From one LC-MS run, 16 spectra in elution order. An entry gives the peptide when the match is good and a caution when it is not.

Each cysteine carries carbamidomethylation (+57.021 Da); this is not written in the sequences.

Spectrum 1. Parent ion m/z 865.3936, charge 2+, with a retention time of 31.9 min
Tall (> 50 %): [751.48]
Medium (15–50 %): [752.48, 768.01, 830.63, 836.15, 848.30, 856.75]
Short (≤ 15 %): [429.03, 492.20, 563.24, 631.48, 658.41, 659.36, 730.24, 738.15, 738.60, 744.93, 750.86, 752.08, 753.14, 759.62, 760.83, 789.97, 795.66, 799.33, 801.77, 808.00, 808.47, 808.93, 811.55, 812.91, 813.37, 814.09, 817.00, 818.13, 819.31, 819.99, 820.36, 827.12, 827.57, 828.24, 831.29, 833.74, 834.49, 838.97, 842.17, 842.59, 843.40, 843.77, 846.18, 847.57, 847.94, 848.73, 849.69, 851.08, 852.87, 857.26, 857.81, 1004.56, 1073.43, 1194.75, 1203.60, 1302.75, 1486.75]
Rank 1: SRALTEMNGAYCSNR
Assignment confidence: fairly confident
Fragment assignments: {"y7": 827.12, "y13": 1486.75, "b6": 658.41, "b11": 1194.75, "y14-H2O++": 812.91, "precursor-NH3++": 857.26}

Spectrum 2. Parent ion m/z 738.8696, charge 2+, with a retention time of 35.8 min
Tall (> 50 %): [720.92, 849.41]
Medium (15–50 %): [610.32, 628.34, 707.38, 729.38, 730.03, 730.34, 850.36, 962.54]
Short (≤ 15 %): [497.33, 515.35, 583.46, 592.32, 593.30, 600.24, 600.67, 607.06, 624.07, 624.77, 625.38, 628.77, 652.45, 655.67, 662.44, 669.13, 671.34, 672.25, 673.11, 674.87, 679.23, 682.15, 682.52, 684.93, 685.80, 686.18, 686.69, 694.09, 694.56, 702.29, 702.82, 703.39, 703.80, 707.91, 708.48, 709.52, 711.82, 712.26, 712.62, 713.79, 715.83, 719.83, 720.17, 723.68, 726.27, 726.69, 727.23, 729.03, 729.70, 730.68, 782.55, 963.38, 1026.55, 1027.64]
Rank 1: VASSGILPSSGSGSDR
Assignment confidence: tentative
Fragment assignments: {"y9": 849.41, "y10": 962.54, "b6": 515.35, "b7": 628.34, "b6-H2O": 497.33, "b8-H2O": 707.38, "b7-H2O or y13++": 610.32, "precursor-H2O++": 730.03, "y9 M+1": 850.36, "y10 M+1": 963.38}

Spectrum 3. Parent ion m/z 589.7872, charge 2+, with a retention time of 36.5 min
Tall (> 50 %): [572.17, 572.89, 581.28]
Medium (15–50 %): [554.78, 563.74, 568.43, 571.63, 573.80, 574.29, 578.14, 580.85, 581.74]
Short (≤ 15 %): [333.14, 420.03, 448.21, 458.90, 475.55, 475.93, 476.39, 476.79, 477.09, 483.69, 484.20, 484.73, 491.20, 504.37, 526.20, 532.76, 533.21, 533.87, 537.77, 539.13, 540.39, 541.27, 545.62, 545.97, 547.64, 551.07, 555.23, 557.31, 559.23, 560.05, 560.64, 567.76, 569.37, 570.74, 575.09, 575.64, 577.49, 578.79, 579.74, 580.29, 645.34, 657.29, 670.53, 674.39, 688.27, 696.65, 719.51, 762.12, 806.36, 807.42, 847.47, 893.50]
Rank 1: GDLSSDIASGTR
Assignment confidence: fairly confident
Fragment assignments: {"y3": 333.14, "y4": 420.03, "y5": 491.20, "y8": 806.36, "y9": 893.50, "b7": 688.27, "b6-H2O": 557.31, "precursor-H2O++": 580.85}

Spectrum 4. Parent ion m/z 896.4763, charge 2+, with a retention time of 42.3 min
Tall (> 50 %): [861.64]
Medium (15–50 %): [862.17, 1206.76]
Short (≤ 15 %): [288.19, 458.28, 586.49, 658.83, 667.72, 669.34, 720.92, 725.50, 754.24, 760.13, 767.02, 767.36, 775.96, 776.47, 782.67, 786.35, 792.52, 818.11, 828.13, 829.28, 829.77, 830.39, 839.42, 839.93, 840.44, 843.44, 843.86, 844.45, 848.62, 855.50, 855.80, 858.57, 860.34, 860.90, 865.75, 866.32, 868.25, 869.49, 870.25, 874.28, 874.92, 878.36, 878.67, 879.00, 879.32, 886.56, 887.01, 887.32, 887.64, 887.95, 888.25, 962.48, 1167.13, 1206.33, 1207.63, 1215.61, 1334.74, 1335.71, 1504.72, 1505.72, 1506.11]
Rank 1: IKTDKPFGINGSMDLR
Assignment confidence: confident
Fragment assignments: {"y2": 288.19, "y7": 792.52, "y9": 962.48, "y11": 1206.76, "y12": 1334.74, "y12++": 667.72, "y13++": 725.50, "y14++": 775.96, "b4": 458.28, "b5": 586.49, "b14": 1504.72, "precursor-H2O++": 887.01, "y11 M+1": 1207.63, "y12 M+1": 1335.71, "b14 M+1": 1505.72}

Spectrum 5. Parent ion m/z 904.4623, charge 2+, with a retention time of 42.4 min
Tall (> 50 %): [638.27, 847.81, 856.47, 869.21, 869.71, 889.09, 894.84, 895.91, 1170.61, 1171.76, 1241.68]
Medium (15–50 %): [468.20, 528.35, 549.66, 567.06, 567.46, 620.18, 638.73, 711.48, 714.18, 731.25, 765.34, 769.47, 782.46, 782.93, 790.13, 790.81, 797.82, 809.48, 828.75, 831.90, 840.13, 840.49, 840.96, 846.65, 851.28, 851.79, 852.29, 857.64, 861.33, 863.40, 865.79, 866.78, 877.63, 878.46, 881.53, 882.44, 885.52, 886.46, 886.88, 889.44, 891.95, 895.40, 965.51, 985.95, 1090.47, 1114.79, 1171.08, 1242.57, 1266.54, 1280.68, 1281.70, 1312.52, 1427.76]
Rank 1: TISGHAAPVMSIDFHPK
Assignment confidence: confident
Fragment assignments: {"y4": 528.35, "y10": 1170.61, "y11": 1241.68, "y12": 1312.52, "b7": 638.27, "b10": 965.51, "b13": 1280.68, "b14": 1427.76, "b15++": 782.93, "a5": 468.20, "precursor-H2O++": 895.40, "y11 M+1": 1242.57, "b13 M+1": 1281.70}

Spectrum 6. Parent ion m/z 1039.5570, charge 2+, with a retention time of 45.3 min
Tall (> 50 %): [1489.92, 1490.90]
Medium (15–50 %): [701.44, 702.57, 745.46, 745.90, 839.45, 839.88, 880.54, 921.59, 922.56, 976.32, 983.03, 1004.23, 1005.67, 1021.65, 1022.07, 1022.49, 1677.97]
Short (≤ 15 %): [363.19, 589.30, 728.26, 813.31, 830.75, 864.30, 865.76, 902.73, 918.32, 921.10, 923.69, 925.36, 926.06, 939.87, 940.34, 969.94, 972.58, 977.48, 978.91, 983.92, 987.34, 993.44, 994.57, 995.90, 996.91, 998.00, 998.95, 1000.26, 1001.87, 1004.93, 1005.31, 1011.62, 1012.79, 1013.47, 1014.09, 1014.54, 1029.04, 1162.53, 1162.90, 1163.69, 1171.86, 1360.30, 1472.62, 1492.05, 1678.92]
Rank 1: LSSISTPTEIQGYPIKSEK
Assignment confidence: confident
Fragment assignments: {"y3": 363.19, "y6": 701.44, "y8": 921.59, "y10": 1162.90, "y13": 1489.92, "y13++": 745.46, "y15": 1677.97, "y15++": 839.45, "y17++": 939.87, "y18++": 983.03, "b6": 589.30, "y15-H2O++": 830.75, "b10-H2O": 1011.62, "y6 M+1": 702.57, "y15 M+1": 1678.92}

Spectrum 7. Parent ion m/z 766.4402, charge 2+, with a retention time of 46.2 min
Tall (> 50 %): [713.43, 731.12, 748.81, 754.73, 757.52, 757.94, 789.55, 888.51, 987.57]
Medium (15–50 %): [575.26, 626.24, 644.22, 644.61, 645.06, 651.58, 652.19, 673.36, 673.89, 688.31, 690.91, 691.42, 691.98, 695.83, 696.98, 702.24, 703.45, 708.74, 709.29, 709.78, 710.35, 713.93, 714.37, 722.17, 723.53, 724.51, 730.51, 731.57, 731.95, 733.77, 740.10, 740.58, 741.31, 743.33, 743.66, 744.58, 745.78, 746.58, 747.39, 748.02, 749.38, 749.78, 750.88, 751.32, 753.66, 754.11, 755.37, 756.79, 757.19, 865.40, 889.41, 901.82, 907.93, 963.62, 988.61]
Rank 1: SVTEKVVTLTEIGR
Assignment confidence: fairly confident
Fragment assignments: {"y5": 575.26, "y6": 688.31, "y7": 789.55, "y8": 888.51, "y9": 987.57, "b6": 644.22, "b7": 743.33, "b6-H2O": 626.24, "precursor-H2O++": 757.52, "y8 M+1": 889.41, "y9 M+1": 988.61}

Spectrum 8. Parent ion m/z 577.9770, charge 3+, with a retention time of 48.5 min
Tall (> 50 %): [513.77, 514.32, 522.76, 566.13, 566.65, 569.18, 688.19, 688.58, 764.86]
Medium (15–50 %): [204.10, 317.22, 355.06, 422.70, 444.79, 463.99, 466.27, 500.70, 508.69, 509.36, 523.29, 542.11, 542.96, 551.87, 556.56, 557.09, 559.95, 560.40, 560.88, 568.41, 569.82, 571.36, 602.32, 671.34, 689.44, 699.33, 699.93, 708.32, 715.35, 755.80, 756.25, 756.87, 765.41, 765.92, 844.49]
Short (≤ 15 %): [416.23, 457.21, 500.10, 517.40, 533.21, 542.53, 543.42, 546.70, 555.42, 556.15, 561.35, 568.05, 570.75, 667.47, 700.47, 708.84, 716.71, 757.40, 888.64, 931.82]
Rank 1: KSAEDAIESLNGTVIGK
Assignment confidence: confident
Fragment assignments: {"y2": 204.10, "y3": 317.22, "y5": 517.40, "y7": 688.58, "y9": 888.64, "y9++": 444.79, "y10++": 509.36, "y11++": 566.13, "b6": 602.32, "b7": 715.35, "b8": 844.49, "b8++": 422.70, "b9++": 466.27, "b10++": 522.76, "b14++": 708.32, "b15++": 764.86, "y7-NH3": 671.34, "b10-H2O++": 513.77, "y4 or b4": 416.23, "y7 M+1": 689.44}

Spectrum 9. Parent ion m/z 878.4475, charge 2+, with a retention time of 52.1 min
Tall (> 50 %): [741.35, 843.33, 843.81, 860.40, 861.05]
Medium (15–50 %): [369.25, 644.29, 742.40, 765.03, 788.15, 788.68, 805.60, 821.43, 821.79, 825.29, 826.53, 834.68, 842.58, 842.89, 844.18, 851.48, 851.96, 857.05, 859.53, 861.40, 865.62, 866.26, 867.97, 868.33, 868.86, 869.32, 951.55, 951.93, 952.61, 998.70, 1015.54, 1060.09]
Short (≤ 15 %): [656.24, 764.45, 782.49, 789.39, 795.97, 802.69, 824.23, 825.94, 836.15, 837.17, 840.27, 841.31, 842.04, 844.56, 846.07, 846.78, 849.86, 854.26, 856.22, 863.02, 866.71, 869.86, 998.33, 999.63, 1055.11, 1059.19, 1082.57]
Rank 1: LNNQGFMPLPPPSSTR
Assignment confidence: fairly confident
Fragment assignments: {"y6": 644.29, "y7": 741.35, "y9": 951.55, "y10": 1082.57, "y14++": 765.03, "b9": 1015.54, "b6-H2O": 656.24, "y7 M+1": 742.40}

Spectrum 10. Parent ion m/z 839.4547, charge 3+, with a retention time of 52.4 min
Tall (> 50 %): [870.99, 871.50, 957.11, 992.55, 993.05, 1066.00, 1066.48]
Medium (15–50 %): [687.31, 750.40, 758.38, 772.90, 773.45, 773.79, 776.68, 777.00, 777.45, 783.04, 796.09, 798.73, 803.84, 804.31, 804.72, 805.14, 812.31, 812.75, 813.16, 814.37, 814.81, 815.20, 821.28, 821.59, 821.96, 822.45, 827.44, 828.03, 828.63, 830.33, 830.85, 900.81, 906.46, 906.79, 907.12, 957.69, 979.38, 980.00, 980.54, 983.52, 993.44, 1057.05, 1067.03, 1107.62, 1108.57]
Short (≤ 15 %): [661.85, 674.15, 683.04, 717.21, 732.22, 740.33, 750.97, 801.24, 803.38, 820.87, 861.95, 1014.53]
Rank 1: LGSQFATAIQNASETPKVQVATVR
Assignment confidence: fairly confident
Fragment assignments: {"y14++": 750.40, "y15++": 814.81, "y16++": 870.99, "y17++": 906.46, "y18++": 957.11, "y19++": 992.55, "y20++": 1066.00, "b7-H2O": 687.31, "b8-H2O": 758.38}

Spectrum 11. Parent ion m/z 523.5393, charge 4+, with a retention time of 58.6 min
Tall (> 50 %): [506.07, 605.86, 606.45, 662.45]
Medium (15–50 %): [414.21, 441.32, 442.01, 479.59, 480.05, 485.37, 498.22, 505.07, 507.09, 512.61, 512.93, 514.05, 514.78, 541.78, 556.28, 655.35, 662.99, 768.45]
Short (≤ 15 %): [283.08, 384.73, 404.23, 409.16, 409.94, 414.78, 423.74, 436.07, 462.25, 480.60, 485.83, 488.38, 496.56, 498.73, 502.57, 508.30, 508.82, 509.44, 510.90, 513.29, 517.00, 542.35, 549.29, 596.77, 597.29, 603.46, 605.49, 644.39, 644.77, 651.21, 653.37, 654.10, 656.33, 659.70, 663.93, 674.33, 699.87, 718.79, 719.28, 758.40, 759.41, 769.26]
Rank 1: AADQGLVILQSPTVGYFRR
Assignment confidence: fairly confident
Fragment assignments: {"y9++": 541.78, "y10++": 605.86, "y11++": 662.45, "y12++": 719.28, "y13+++": 512.93, "b6": 556.28, "b7": 655.35, "b9++": 441.32, "b10++": 505.07, "b8 or y13++": 768.45, "b7 M+1": 656.33}

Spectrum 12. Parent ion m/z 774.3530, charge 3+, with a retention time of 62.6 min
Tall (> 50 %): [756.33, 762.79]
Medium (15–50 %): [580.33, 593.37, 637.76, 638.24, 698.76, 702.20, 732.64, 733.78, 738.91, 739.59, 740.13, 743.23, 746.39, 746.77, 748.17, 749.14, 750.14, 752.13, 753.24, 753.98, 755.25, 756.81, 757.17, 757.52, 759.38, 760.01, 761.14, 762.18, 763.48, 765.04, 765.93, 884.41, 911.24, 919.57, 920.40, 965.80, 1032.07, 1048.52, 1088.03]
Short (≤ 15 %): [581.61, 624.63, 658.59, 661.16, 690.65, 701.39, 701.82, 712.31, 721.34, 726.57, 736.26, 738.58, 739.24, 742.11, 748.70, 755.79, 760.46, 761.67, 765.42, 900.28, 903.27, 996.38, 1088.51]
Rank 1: YGLRYDDLYDQYYSMDIK
Assignment confidence: fairly confident
Fragment assignments: {"y5": 593.37, "y6": 756.33, "y7": 919.57, "b9++": 580.33, "b11++": 701.82, "b17++": 1088.03}

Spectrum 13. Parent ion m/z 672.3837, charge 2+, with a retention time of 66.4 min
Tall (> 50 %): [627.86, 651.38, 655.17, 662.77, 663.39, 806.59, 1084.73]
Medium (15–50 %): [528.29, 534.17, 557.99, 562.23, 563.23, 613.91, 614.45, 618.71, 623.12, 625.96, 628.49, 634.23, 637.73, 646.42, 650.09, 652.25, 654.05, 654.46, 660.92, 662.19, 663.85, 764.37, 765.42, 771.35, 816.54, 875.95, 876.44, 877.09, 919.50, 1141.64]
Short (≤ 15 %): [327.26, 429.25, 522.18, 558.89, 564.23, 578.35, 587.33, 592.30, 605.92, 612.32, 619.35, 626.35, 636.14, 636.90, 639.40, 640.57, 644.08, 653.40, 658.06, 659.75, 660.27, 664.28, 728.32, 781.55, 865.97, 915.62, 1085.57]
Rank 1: LWEVSEKLVGLA
Assignment confidence: fairly confident
Fragment assignments: {"y8": 816.54, "y9": 915.62, "b3": 429.25, "b4": 528.29, "b9": 1084.73, "b10": 1141.64, "b11++": 627.86, "a5": 587.33, "precursor-H2O++": 663.39, "b9 M+1": 1085.57}

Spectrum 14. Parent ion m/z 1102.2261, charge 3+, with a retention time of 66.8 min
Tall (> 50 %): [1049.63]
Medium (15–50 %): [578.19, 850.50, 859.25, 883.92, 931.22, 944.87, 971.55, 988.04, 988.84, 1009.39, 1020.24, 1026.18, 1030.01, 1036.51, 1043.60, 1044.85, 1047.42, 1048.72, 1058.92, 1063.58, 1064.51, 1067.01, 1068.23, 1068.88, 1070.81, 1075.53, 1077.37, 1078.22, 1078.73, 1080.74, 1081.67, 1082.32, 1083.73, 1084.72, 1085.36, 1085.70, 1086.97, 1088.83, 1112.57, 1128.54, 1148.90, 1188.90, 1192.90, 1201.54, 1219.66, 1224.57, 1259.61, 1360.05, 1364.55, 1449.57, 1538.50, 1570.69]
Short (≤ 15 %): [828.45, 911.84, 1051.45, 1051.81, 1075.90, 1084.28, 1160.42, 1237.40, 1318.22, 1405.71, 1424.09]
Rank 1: LSEKEAEAASLAEDAQQKADAVGVTVDGLFNK
Assignment confidence: fairly confident
Fragment assignments: {"y5": 578.19, "y10": 1049.63, "y12": 1219.66, "y14": 1405.71, "y18++": 931.22, "y19++": 988.84, "y21++": 1088.83, "y23++": 1188.90, "y24++": 1224.57, "y25++": 1259.61, "y27++": 1360.05, "y28++": 1424.09, "b20++": 1043.60, "b22++": 1128.54, "b27++": 1364.55, "b29++": 1449.57, "b11-NH3": 1112.57}

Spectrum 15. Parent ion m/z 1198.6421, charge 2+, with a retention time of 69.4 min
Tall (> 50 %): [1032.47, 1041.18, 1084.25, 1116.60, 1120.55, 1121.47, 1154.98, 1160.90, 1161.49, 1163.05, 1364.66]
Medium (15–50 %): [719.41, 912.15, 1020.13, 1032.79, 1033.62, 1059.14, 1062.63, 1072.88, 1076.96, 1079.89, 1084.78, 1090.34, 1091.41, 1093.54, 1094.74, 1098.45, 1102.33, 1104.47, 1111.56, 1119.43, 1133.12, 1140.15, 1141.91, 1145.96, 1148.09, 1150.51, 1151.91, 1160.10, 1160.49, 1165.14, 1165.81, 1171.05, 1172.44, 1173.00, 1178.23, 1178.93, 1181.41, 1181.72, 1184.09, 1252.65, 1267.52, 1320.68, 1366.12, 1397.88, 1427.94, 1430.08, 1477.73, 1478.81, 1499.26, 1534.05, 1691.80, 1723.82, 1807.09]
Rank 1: TVDFKNTLLIMTSNVGSSVIEK
Assignment confidence: fairly confident
Fragment assignments: {"y7": 719.41, "y11": 1120.55, "y13": 1364.66, "y14": 1477.73, "y16": 1691.80, "y19++": 1041.18, "y21++": 1148.09, "b9": 1032.47, "y14 M+1": 1478.81}

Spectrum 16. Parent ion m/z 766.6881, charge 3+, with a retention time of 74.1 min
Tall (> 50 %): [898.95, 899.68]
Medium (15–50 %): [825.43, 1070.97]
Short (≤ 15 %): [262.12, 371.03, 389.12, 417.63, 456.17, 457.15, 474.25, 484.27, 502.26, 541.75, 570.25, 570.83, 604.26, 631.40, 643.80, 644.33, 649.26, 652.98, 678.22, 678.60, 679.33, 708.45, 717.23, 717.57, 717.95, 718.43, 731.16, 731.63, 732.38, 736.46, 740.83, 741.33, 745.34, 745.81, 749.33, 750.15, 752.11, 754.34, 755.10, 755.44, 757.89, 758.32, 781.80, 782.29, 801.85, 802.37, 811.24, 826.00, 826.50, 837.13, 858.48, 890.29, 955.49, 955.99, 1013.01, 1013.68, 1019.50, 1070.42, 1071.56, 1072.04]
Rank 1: SADDIFSEFFGFTRPFGDSR
Assignment confidence: confident
Fragment assignments: {"y2": 262.12, "y6": 678.22, "y10++": 570.25, "y11++": 643.80, "y14++": 825.43, "y15++": 898.95, "y16++": 955.49, "y17++": 1013.01, "y18++": 1070.97, "b4": 389.12, "b5": 502.26, "b6": 649.26}

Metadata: This one is from Arabidopsis thaliana. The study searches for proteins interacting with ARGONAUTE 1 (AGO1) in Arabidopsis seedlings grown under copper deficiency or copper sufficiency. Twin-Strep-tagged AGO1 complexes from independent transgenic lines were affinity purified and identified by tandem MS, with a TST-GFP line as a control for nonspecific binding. Sample details: strain: Col-0; material: seedlings; time: 12 days growth; extract: Strep-Tactin affinity purification of TST-AGO1 complexes. Peptides were produced with trypsin as the protease. Peptides were fragmented with CID and the spectra were recorded on Orbitrap Fusion. Low-resolution MS/MS; allow 0.5 m/z on fragment masses.